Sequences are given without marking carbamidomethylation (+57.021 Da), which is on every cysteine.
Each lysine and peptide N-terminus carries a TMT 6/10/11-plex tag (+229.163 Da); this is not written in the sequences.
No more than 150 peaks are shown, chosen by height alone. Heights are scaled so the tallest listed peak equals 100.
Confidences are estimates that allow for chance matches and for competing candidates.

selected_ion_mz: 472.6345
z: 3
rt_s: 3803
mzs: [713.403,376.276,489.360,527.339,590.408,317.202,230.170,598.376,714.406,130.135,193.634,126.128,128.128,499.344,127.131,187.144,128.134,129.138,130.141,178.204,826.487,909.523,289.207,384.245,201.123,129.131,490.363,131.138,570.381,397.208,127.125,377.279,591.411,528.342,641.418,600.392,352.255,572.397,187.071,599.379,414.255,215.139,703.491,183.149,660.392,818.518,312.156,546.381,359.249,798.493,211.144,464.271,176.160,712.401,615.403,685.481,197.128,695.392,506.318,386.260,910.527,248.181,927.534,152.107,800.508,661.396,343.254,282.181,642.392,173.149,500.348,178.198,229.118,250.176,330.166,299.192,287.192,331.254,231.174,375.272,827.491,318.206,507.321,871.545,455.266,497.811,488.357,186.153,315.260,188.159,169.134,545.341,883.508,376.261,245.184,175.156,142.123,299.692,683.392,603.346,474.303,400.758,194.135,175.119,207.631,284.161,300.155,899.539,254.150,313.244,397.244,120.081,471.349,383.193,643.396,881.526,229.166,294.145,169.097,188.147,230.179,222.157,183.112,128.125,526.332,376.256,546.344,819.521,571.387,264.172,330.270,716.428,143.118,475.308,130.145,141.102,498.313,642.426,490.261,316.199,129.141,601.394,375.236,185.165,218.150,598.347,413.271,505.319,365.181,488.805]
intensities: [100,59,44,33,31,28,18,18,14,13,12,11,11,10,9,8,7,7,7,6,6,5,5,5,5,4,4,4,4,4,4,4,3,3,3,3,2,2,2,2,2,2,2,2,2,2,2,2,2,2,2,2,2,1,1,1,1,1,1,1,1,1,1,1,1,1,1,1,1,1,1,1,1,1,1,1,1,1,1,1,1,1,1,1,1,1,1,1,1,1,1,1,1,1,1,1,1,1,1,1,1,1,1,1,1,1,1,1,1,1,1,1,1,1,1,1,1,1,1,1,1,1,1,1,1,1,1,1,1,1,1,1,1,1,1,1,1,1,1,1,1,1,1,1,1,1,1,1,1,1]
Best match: SPLADLTLK (99%)
Modified residues: only the fixed ones | Molecular formula: C59[13C]8H116N12[15N]2O18 | Theoretical neutral mass: 1414.8801 Da | Source protein: FGGY carbohydrate kinase domain-containing protein (Fggy, A2AJL3) | Protein positions: 398-406 | Organism: Mus musculus | Stretches of unproven order: none
Peaks accounted for: 376.276 (y1) | 489.360 (y2) | 245.184 (y2++) | 590.408 (y3) | 703.491 (y4) | 818.518 (y5) | 317.202 (b1) | 414.255 (b2) | 527.339 (b3) | 598.376 (b4) | 713.403 (b5) | 826.487 (b6) | 927.534 (b7) | 359.249 (y1-NH3) | 471.349 (y2-H2O) | 572.397 (y3-H2O) | 287.192 (y3-NH3++) | 685.481 (y4-H2O) | 800.508 (y5-H2O) | 400.758 (y5-H2O++) | 871.545 (y6-H2O) | 695.392 (b5-H2O) | 909.523 (b7-H2O) | 289.207 (a1) | 386.260 (a2) | 499.344 (a3) | 570.381 (a4) | 798.493 (a6) | 899.539 (a7) | 183.149 (int(PL-CO)) | 187.071 (int(AD)) | 187.144 (int(LT-CO)) | 197.128 (int(LT-H2O)) | 201.123 (int(DL-CO)) | 211.144 (int(PL)) | 215.139 (int(LT)) | 229.118 (int(DL)) | 282.181 (int(PLA)) | 300.155 (int(LAD)) | 312.156 (int(DLT-H2O)) | 330.166 (int(DLT)) | 397.208 (int(PLAD)) | 230.170 (cleaved tag) | 126.128 (reporter ion) | 127.125 (reporter ion) | 127.131 (reporter ion) | 128.125 (reporter ion) | 128.128 (reporter ion) | 128.134 (reporter ion) | 129.131 (reporter ion) | 129.138 (reporter ion) | 129.141 (reporter ion) | 130.135 (reporter ion) | 130.141 (reporter ion) | 130.145 (reporter ion) | 131.138 (reporter ion) | 188.147 (int(LT-CO) isotope) | 231.174 (cleaved tag isotope) | 318.206 (b1 isotope) | 377.279 (y1 isotope) | 490.363 (y2 isotope) | 500.348 (a3 isotope) | 528.342 (b3 isotope) | 571.387 (a4 isotope) | 591.411 (y3 isotope) | 599.379 (b4 isotope) | 714.406 (b5 isotope) | 819.521 (y5 isotope) | 827.491 (b6 isotope) | 910.527 (b7-H2O isotope)

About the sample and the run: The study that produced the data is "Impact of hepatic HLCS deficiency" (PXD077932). The sample was taken from Mus musculus. Digest: trypsin. Note that the data were acquired on Orbitrap Fusion Lumos with HCD fragmentation.